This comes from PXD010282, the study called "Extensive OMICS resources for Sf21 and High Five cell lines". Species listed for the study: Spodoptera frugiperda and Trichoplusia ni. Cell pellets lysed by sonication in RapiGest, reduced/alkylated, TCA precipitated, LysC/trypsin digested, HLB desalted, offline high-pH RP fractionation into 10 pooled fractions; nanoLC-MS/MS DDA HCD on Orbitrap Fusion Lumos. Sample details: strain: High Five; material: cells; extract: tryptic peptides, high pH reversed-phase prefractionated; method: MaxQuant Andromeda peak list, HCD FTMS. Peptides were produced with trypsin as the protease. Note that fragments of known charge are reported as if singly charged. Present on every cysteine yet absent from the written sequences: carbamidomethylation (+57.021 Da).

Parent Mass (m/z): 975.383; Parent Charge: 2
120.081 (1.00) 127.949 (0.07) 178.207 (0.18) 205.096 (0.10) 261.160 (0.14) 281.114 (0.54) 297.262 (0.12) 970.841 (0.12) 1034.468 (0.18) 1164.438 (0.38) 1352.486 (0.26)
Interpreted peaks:
281.114 → y2
1164.438 → b10
1352.486 → b12
205.096 → internal GF
261.160 → internal LF
120.081 → imm F
ID: KEESESEDDDMGFGLFD
P(correct): 60%